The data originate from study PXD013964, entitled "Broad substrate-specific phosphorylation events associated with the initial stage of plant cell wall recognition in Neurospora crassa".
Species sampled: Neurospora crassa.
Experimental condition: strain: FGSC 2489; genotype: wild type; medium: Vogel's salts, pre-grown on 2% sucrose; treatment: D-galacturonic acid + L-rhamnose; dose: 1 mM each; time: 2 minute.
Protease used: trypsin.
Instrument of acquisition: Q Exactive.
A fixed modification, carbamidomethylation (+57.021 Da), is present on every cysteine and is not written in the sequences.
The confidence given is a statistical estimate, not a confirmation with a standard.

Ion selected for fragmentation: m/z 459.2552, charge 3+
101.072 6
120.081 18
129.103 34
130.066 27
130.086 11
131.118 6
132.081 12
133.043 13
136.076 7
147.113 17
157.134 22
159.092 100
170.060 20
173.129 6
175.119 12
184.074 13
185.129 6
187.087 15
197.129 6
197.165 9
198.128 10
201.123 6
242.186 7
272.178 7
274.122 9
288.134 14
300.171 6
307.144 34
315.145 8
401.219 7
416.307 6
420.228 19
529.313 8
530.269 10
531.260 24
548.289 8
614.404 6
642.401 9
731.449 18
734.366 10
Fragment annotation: 147.113 -> y1 | 307.144 -> y2 | 420.228 -> y3 | 548.289 -> y4 | 734.366 -> y5 | 242.186 -> b2 | 529.313 -> b4 | 642.401 -> b5 | 129.103 -> y1-H2O | 130.086 -> y1-NH3 | 531.260 -> y4-NH3 | 614.404 -> a5 | 272.178 -> int(WL-CO) | 274.122 -> int(LC) | 288.134 -> int(TW) | 300.171 -> int(WL) | 315.145 -> int(WQ) | 401.219 -> int(LTW) | 101.072 -> immonium Q | 133.043 -> immonium C(cam) | 159.092 -> immonium W
Possible peptides:
#1 KLTWLWQLCK (prob. 0.99)
PTMs: only the fixed ones
Theoretical neutral mass: 1374.7482 Da
Explained intensity: 61%
Organism: Neurospora crassa